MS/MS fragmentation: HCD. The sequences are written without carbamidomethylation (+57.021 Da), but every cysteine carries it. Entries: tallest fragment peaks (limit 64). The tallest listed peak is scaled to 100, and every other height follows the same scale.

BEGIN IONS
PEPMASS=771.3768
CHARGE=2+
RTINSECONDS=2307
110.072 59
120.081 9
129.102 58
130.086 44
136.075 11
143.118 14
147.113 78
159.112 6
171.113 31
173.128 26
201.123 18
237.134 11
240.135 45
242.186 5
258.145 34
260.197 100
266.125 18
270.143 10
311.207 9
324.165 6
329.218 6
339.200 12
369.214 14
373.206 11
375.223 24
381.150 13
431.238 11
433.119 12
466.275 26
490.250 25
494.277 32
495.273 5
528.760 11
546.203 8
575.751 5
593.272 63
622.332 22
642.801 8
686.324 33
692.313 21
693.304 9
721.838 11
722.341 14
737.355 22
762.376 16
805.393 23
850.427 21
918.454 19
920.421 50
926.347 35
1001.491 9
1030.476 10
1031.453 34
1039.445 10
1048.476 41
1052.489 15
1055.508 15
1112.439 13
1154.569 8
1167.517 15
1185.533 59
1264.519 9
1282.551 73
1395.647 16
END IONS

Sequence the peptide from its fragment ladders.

With m/z 771.3768 and charge 2+, the precursor has a neutral mass of 1540.739 Da.

We read the y series from the C-terminus, starting from water plus a proton (19.018):
y1 147.113: +128.095 = K
y2 260.197: +113.084 = L/I
y3 375.223: +115.026 = D
y4 490.250: +115.027 = D
y6 692.313: +202.063 = maybe A + M, or D + S; order not shown
y7 805.393: +113.080 = L/I
y8 920.421: +115.028 = D
y9 1048.476: +128.055 = Q
y10 1185.533: +137.057 = H
Remaining mass between the last y ion and MH+: 356.21 = residues not identified by this step

b ions in order from the N-terminus, measured from a proton (1.007):
b2 171.113: +170.106 = maybe A + V, or G + L/I; order not shown
b3 258.145: +87.032 = S
b5 494.277: +236.132 = maybe H + V; order not shown
b6 622.332: +128.055 = Q
b7 737.355: +115.023 = D
b(n) 1052.489: +315.134 = maybe E + W; order not shown
b(n) 1167.517: +115.028 = D
b(n) 1282.551: +115.034 = D
b(n) 1395.647: +113.096 = L/I
Subtracting water and the last b ion from MH+: 128.09 = K

b 258.145 plus y 1185.533 differs from the neutral mass plus two protons by 99.08 = V

Together the steps give [170.106]SVHQDL[202.063]DDLK, with each open stretch written as its mass. Leu and Ile weigh the same, so both are written L.

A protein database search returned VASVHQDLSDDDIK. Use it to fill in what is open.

Gap 170.106 -> VA (170.106)
Gap 202.063 -> SD (202.059)
The peptide's calculated mass is 1540.737 Da.

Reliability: 99%
Peak labels:
260.197 → y2+
147.113 → y1+
1282.551 → b12+
593.272 → y10++
110.072 → imm H
1185.533 → y10+
129.102 → y1-H2O+
920.421 → y8+
240.135 → b3-H2O+
130.086 → y1-NH3+
1048.476 → y9+
1031.453 → y9-NH3+
258.145 → b3+
686.324 → y12++
494.277 → b5+
171.113 → b2+
173.128 → int. LS-CO
466.275 → a5+
490.250 → y4+
375.223 → y3+
805.393 → y7+
622.332 → b6+
737.355 → b7+
692.313 → y6+
266.125 → int. HQ
201.123 → int. LS
1395.647 → b13+
762.376 → prec-H2O++
1167.517 → b11+
1052.489 → b10+
143.118 → a2+
722.341 → y13++ isotope
381.150 → int. HQD
339.200 → b4-H2O+
433.119 → int. SDDD
237.134 → int. VH
721.838 → y13++
1030.476 → y9-H2O+
642.801 → y11++
324.165 → int. SVH
575.751 → b11-NH3++
242.186 → y2-H2O+